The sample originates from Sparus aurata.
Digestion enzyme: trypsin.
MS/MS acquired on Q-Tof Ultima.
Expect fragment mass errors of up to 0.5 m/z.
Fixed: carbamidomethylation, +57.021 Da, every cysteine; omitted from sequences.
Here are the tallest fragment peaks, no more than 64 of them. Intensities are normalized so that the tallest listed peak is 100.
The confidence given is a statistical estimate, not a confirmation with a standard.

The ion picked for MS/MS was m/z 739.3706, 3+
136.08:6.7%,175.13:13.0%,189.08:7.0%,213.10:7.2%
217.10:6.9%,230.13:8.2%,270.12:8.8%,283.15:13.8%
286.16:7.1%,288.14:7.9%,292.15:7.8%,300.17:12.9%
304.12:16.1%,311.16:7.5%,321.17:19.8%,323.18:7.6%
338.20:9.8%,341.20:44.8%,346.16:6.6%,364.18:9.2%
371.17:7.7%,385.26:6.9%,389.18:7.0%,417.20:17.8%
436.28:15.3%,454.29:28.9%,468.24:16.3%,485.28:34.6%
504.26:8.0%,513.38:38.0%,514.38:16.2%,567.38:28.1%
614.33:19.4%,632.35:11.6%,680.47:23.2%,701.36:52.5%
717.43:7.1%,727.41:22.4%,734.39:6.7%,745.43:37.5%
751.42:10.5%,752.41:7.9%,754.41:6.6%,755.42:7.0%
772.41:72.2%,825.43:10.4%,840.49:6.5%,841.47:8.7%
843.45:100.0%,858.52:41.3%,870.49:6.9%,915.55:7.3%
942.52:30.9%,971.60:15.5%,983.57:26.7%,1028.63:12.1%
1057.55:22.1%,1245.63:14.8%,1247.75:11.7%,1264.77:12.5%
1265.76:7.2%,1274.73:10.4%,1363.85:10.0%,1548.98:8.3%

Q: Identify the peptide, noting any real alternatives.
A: AGYPDKIIIGMDVAASEFYR (prob. 0.99)

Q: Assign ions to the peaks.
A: 175.13 is y1, 338.20 is y2, 485.28 is y3, 614.33 is y4, 701.36 is y5, 772.41 is y6, 843.45 is y7, 942.52 is y8, 1057.55 is y9, 1245.63 is y11, 292.15 is b3, 389.18 is b4, 504.26 is b5, 632.35 is b6, 745.43 is b7, 858.52 is b8, 971.60 is b9, 1028.63 is b10, 1274.73 is b12, 321.17 is y2-NH3, 468.24 is y3-NH3, 754.41 is y6-H2O, 755.42 is y6-NH3, 825.43 is y7-H2O, 371.17 is b4-H2O, 840.49 is b8-H2O, 841.47 is b8-NH3, 717.43 is a7, 727.41 is b7-H2O or y13-H2O 2+, 136.08 is imm(Y)

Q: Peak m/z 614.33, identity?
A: m/z 614.33 is due to y4, that is, the last 4 residues (EFYR), charge 1+.

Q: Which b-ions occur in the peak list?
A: b3, b4, b5, b6, b7, b8, b9, b10 and b12.

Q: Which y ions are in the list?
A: y1, y2, y3, y4, y5, y6, y7, y8, y9 and y11.

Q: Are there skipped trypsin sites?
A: The enzyme failed to cut after K6, giving a count of 1.